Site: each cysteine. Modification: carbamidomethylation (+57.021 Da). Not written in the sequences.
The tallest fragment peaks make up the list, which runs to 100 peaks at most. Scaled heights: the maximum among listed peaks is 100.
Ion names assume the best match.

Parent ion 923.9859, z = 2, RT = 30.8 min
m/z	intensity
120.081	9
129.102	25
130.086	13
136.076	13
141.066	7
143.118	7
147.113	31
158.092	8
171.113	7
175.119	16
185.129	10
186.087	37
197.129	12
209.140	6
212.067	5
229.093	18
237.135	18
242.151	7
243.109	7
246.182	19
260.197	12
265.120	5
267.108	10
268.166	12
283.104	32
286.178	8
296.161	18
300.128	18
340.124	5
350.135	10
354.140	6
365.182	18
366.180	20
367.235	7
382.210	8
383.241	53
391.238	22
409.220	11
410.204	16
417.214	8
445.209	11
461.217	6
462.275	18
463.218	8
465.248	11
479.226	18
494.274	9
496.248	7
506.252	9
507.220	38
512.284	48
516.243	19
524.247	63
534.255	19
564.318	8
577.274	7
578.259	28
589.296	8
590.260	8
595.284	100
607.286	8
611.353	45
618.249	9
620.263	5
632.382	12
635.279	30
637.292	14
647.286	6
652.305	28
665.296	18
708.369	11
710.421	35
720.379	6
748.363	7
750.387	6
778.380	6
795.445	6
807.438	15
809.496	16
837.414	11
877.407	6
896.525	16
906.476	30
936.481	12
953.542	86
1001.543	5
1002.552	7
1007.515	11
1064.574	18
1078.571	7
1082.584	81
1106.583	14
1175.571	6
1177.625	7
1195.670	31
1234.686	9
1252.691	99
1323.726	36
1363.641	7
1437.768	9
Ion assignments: 129.102: y1-18 | 130.086: y1-17 | 143.118: int. GL-28 | 147.113: y1 | 158.092: int. AN-28 | 171.113: int. GL | 185.129: int. IA | 186.087: int. AN | 197.129: a2 | 209.140: int. HV-28 | 229.093: int. NN | 237.135: int. HV | 242.151: int. AGL | 243.109: int. NAG | 246.182: y2 | 267.108: int. EH | 268.166: a3 | 286.178: int. SVV | 296.161: b3 | 300.128: int. ANN | 366.180: int. VEH | 382.210: a4 | 383.241: y3 | 410.204: b4 | 465.248: int. VVEH | 494.274: y4-18 | 507.220: b5-17 | 512.284: y4 | 524.247: b5 | 577.274: b6-18 | 578.259: b6-17 | 595.284: b6 | 611.353: y5 | 635.279: b7-17 | 652.305: b7 | 710.421: y6 | 748.363: b8-17 | 809.496: y7 | 877.407: b9-17 | 896.525: y8 | 953.542: y9 | 1064.574: y10-18 | 1082.584: y10 | 1195.670: y11 | 1234.686: y12-18 | 1252.691: y12 | 1323.726: y13 | 1437.768: y14
Peptide: [Gln->pyro-Glu]-QIANNAGLEGSVVVEHVK
Probability correct: 0.99
Calculated monoisotopic mass: 1845.9585 Da | Error: -0.7 ppm | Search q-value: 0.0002 | Measured neutral mass: 1845.957 Da

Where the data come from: Cleavage enzyme: trypsin. Spectra were acquired by HCD fragmentation; the instrument was Q Exactive HF.